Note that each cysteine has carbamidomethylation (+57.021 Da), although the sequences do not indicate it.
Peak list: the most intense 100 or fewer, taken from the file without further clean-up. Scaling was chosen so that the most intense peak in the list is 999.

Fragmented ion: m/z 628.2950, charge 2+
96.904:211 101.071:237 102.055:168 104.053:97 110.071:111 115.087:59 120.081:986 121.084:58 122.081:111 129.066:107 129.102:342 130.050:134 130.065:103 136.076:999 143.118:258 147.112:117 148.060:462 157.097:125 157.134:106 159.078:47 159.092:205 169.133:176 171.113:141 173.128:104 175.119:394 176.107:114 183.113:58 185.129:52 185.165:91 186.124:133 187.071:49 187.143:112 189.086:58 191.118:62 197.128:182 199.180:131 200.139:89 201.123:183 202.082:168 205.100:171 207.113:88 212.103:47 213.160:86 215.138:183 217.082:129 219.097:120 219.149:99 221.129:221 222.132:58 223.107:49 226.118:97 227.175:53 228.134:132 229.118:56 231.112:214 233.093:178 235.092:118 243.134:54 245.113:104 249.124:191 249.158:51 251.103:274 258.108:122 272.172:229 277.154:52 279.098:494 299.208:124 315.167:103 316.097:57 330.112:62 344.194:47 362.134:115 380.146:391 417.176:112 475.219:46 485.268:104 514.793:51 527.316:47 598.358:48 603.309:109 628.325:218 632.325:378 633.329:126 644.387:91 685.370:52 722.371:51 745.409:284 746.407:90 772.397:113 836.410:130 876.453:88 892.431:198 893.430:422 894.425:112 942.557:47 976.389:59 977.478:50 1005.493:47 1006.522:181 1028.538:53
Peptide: YDTMLGKLDAE, 0.99
Mods: none; Elemental formula: C54H86N12O20S; Precursor error: -3.8 ppm; Neutral mass: 1254.575 Da; Residues the ladder does not order: Y1-D2, G6-D9
Peak assignments: Imm-E 102.055, Imm-M 104.053, y1-H2O 130.050, Imm-Y 136.076, y1 148.060, y2 219.097, a2 251.103, b2 279.098, int(LGK) 299.208, b3-H2O 362.134, b3 380.146, y6 632.325, y6+i 633.329, y7 745.409, y7+i 746.407, y8 876.453

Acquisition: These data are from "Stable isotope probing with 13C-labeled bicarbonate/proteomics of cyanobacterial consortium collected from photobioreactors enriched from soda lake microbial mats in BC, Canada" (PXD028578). The sample material stems from Phormidium sp. OSCR. The sample: material: cell pellet; treatment: 13C-bicarbonate (2% 13C); setting: stirred photobioreactor, 16:8 h light:dark. Cleaved with trypsin. Data were collected with HCD fragmentation on Q Exactive.